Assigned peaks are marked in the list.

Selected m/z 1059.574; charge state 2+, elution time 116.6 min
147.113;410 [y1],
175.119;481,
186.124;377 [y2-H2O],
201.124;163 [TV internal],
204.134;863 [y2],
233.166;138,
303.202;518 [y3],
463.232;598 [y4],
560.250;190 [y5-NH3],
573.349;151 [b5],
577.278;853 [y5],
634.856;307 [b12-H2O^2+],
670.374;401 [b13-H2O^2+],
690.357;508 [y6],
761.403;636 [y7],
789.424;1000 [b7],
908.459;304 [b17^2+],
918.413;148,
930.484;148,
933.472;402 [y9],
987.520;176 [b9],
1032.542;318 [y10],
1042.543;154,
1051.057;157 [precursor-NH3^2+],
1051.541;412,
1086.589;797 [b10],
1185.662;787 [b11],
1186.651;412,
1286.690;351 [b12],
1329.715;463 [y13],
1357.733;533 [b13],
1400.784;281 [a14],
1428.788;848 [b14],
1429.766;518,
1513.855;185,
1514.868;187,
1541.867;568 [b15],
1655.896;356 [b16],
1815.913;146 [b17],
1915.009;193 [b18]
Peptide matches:
* RVLGFSEPTVVTAALNC(+57.02)VGK (99%)
Modified residues: carbamidomethylation on C17 | Calculated monoisotopic mass: 2117.1303 Da | Explained intensity: 83% | Cleavages seen: 13 of 19 | Organism: Homo sapiens | Residues whose order the peaks leave open: R1-F5, S6-E7, P8-T9

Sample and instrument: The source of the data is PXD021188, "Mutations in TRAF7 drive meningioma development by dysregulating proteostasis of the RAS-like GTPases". Sample: Homo sapiens. The study asks how loss of the E3 ubiquitin ligase TRAF7, mutated in meningioma, rewires the proteome of primary meningeal cells. These shotgun proteome runs likely compare TRAF7 knockdown (shTRAF7) with GFP control knockdown (shGFP), in triplicate. Conditions of this sample: material: primary meningeal cells; extract: tryptic digest, total proteome. Protease for the digest: trypsin. Tandem mass spectra were obtained on Q Exactive HF.